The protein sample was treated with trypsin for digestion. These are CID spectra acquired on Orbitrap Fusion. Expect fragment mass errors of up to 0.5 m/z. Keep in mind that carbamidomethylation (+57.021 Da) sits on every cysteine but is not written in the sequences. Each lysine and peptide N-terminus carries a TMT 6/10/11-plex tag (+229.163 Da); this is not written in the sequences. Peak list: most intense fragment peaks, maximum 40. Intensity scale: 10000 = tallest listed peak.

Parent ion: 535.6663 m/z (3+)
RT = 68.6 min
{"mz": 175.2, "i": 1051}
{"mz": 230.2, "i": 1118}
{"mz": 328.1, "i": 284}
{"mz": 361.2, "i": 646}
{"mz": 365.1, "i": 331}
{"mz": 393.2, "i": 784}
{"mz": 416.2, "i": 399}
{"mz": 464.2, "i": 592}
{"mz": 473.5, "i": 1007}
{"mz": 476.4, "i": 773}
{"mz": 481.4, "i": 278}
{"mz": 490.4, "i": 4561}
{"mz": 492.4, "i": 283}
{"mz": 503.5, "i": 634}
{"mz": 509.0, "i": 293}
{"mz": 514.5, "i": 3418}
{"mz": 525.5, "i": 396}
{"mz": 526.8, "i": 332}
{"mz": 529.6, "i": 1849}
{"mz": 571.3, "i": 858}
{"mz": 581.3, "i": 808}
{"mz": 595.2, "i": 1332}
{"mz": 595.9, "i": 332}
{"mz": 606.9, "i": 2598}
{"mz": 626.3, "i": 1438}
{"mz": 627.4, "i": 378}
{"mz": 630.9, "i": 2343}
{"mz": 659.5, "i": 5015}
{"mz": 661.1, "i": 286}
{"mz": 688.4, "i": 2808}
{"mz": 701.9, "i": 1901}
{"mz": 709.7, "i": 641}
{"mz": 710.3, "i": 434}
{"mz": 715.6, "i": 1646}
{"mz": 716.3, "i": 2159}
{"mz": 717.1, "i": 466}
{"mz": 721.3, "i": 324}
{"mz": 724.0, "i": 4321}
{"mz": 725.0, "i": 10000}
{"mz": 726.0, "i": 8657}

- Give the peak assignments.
  175.2 [y1 +R], 416.2 [y4 +AGI], 626.3 [y6 +PL], 492.4 [y7^2+ +K], 571.3 [y9^2+ +AS], 606.9 [y10^2+ +A], 393.2 [b1 +Y], 464.2 [b2 +A], 490.4 [b5^2+ +ASK], 630.9 [b8^2+ +PLA], 659.5 [b9^2+ +G], 716.3 [b10^2+ +I], 627.4 [y6 M+1]

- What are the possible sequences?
  #1 YAASKPLAGIR (0.99)

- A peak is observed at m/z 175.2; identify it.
  m/z 175.2, ion y1, the last residue (R), charge 1+.